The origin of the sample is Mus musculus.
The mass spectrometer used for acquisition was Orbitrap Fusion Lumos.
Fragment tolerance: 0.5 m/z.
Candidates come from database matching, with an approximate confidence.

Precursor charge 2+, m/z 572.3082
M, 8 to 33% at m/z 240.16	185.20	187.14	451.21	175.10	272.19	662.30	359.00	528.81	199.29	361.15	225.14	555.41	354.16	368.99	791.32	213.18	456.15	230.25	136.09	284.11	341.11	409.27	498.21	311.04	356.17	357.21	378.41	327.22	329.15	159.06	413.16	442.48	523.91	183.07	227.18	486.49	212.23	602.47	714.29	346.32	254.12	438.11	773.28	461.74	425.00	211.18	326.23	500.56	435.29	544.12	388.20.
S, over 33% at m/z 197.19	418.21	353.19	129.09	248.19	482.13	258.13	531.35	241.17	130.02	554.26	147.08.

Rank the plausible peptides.
  [Ammonia-loss]-QIQEMLGLTK, very high

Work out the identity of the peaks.
y1+ (147.08), y2+ (248.19), y3+ (361.15), y4+ (418.21), y5+ (531.35), y6+ (662.30), y7+ (791.32), b2+ (225.14), b3+ (353.19), b4+ (482.13), y1-H2O+ (129.09), a2+ (197.19), b3+ 13C (354.16)

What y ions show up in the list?
y1, y2, y3, y4, y5, y6 and y7.

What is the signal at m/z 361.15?
Ion y3+ is the peak at m/z 361.15: the last 3 residues (LTK), charge 1+.

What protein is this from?
Protein transport protein Sec23B (Sec23b, Q9D662), residues 199 to 208.